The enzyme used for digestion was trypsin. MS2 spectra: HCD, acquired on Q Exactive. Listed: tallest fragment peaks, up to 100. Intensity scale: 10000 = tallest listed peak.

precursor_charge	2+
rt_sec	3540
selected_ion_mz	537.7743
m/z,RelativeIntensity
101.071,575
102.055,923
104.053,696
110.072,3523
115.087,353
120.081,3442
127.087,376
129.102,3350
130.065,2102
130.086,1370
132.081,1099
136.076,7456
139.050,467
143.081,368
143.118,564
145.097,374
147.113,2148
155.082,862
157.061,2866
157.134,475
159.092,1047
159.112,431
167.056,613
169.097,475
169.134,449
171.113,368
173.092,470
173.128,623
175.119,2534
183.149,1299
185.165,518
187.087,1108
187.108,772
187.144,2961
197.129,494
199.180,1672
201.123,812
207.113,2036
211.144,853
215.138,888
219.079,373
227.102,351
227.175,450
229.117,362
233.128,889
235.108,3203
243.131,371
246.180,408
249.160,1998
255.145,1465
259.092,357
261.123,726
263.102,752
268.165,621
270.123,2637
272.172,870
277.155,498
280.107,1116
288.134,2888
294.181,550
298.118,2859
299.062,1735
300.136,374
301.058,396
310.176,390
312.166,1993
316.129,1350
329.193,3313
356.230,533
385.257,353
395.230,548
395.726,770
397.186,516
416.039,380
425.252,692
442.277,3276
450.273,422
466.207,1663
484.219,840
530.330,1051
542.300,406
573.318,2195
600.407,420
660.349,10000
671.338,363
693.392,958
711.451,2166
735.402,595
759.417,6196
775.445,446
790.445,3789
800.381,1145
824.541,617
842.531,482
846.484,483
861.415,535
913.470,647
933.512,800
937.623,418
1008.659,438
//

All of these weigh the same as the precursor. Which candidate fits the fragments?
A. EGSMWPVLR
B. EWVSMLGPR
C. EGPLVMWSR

The answer is B, EWVSMLGPR. Looking at matched b and y ions, we get 1 for A, 8 for B and 1 for C.

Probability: 0.99
Peak labels:
  102.06 a1
  104.05 imm M
  159.09 imm W
  175.12 y1
  255.15 y2-NH3
  268.17 internal LGP
  272.17 y2
  288.13 a2
  298.12 b2-H2O
  312.17 y3-NH3
  316.13 b2
  329.19 y3
  397.19 b3-H2O
  425.25 y4-NH3
  442.28 y4
  484.22 b4-H2O
  573.32 y5
  660.35 y6
  759.42 y7